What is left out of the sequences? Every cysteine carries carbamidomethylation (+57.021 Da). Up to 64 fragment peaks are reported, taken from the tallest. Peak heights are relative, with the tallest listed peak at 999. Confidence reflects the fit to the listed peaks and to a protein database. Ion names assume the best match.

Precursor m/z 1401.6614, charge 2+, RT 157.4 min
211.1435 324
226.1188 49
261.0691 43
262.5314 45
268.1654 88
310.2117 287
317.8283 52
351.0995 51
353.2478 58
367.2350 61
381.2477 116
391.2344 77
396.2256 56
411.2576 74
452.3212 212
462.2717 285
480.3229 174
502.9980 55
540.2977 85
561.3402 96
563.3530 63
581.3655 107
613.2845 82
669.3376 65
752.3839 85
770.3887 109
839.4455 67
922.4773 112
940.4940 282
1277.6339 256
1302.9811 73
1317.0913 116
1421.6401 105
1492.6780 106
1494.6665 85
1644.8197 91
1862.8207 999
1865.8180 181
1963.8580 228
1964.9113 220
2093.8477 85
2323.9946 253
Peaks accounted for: 211.1435 internal-LP; 268.1654 b3; 310.2117 internal-PLV; 381.2477 b4; 391.2344 y3; 411.2576 internal-PLVT; 462.2717 y4; 540.2977 internal-PLVTE; 561.3402 y5; 563.3530 b6-H2O; 581.3655 b6; 669.3376 internal-PLVTEE; 839.4455 b8; 922.4773 b9-H2O; 940.4940 b9; 1421.6401 y13; 1492.6780 y14; 1862.8207 y18; 1963.8580 y19
Ranked matches:
1. GLPLVTEETPSGEAGSEEDDEVVAMIK [90%]
Modified residues: none
Explained intensity: 59%
Protein's organism: Homo sapiens
Residues the ladder does not order: G1-P3, V5-T6, P10-E13, G15-V22, M25-K27

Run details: Organism: Homo sapiens. MS/MS fragmentation: HCD.